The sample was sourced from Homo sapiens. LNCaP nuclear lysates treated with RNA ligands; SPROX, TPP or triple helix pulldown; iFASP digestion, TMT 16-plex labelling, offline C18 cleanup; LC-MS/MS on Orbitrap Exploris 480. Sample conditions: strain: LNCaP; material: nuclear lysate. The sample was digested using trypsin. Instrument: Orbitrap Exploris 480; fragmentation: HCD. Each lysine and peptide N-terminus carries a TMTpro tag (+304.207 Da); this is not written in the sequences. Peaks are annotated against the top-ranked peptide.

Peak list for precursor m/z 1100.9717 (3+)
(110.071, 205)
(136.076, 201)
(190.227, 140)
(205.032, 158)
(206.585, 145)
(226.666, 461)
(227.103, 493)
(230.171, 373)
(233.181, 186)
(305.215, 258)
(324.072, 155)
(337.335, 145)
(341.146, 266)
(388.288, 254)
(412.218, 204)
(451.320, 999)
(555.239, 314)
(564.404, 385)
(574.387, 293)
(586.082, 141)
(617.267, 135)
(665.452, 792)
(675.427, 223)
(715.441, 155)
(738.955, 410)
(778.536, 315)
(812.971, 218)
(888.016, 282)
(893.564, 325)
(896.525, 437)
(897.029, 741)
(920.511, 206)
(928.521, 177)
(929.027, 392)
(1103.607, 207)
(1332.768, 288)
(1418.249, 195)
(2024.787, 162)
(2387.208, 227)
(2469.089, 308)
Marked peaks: 451.32 [y_1 +K] | 564.40 [y_2 +L] | 665.45 [y_3 +T] | 778.54 [y_4 +I] | 893.56 [y_5 +D] | 1332.77 [y_9] | 928.52 [b_11++] | 812.97 [b_9-NH3++] | 341.15 [internal PEN] | 555.24 [internal PENVD] | 305.22 [cleaved tag] | 929.03 [b_11++ 13C]
Shortlist:
- M[+15.9949]KTILSNQTVDIPENVDITLK 90%
Modified residues: oxidation on M1 | Theoretical neutral mass: 3299.8832 Da | Backbone bonds with an ion: 7 of 20 | Taxon: Homo sapiens